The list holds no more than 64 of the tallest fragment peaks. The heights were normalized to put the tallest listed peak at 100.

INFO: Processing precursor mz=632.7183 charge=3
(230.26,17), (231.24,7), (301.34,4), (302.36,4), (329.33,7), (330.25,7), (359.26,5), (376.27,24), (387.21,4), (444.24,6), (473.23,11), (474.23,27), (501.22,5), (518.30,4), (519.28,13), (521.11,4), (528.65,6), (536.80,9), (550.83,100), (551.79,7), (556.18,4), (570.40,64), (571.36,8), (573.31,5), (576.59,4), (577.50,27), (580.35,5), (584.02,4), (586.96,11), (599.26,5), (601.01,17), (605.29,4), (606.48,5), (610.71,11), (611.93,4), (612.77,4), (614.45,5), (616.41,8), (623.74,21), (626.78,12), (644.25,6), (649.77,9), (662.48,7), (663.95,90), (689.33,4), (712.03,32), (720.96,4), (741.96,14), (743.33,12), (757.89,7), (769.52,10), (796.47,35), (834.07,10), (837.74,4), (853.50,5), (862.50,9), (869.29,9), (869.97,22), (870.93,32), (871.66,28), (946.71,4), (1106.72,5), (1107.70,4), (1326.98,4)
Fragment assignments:
376.27	y1
473.23	y2
570.40	y3
796.47	y5
577.50	y6^2+
662.48	y8^2+
712.03	y9^2+
769.52	y10^2+
474.23	b2
573.31	b3
644.25	b4
743.33	b5
550.83	b6^2+
663.95	b8^2+
616.41	a4
571.36	y3 isotope
Suggested sequence: (tmt)-EDVAVK(tmt)PEPPK(tmt) (0.99)
Modifications: a TMT 6/10/11-plex tag on the N-terminus, a TMT 6/10/11-plex tag on K6 and a TMT 6/10/11-plex tag on K11
Molecular formula: C78[13C]12H149N16[15N]3O24
Theoretical neutral mass: 1895.1336 Da
Precursor mass error: -0.3 ppm
Explained intensity: 54%
Bond coverage: 9 of 10
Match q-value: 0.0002
Protein match: Uncharacterized protein (PAPYR_220, A0ABQ8UV60)
Protein positions: 715-725
Organism: Paratrimastix pyriformis
Order not fixed by the main ion series: P7-E8

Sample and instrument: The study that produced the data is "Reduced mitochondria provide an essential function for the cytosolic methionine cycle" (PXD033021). This sample is of Paratrimastix pyriformis origin. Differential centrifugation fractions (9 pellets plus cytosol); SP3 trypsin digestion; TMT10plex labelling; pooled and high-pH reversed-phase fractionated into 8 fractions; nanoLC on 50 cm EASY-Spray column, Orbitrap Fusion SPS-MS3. The sample: material: cells; tmt channels: differential centrifugation subcellular fractions (LOPIT). The peptides come from proteins digested with trypsin. Mass spectrometer Orbitrap Fusion, fragmentation CID. The fragment scans are low resolution (about ±0.5 m/z).